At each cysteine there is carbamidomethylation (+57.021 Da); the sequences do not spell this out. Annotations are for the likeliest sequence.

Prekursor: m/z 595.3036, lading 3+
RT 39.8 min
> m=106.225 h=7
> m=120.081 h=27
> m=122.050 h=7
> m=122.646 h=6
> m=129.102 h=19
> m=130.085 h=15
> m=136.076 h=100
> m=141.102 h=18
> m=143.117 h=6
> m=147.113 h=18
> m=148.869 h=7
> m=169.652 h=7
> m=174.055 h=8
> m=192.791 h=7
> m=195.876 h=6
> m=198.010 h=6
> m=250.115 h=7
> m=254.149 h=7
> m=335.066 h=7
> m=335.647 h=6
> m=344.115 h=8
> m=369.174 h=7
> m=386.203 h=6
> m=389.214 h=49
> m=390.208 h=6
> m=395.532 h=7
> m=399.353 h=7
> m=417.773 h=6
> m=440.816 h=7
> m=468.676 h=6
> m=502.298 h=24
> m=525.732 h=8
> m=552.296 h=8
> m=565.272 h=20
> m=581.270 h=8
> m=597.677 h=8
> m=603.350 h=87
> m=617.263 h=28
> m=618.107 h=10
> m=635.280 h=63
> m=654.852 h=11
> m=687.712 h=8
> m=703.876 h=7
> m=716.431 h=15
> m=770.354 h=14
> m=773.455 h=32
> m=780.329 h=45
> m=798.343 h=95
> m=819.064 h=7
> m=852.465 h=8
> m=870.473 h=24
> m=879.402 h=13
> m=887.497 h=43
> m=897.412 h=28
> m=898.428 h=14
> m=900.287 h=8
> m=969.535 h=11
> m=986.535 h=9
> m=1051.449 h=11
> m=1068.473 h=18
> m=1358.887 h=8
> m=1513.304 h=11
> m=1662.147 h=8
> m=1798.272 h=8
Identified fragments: 147.113 -> y1 | 389.214 -> y4 | 502.298 -> y5 | 603.350 -> y6 | 716.431 -> y7 | 773.455 -> y8 | 887.497 -> y9 | 635.280 -> b5 | 798.343 -> b6 | 897.412 -> b7 | 1068.473 -> b9 | 129.102 -> y1-H2O | 130.085 -> y1-NH3 | 870.473 -> y9-NH3 | 969.535 -> y10-NH3 | 617.263 -> b5-H2O | 780.329 -> b6-H2O | 879.402 -> b7-H2O | 1051.449 -> b9-NH3 | 525.732 -> b9-H2O 2+ | 386.203 -> int(NGLT) | 120.081 -> immonium F | 136.076 -> immonium Y
Possible identities:
#1 [+42.0106]-DRSSFYVNGLTLGGQK 0.99
Modified residues: acetylation on the N-terminus | Monoisotopic mass: 1782.8901 Da | Mass error: -0.6 ppm | Organism: Homo sapiens | Observed mass: 1782.889 Da | Residues the ladder does not order: D1-F5, G13-Q15

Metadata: Taxon: Homo sapiens. enzyme=trypsin. Which fragmentation method? HCD.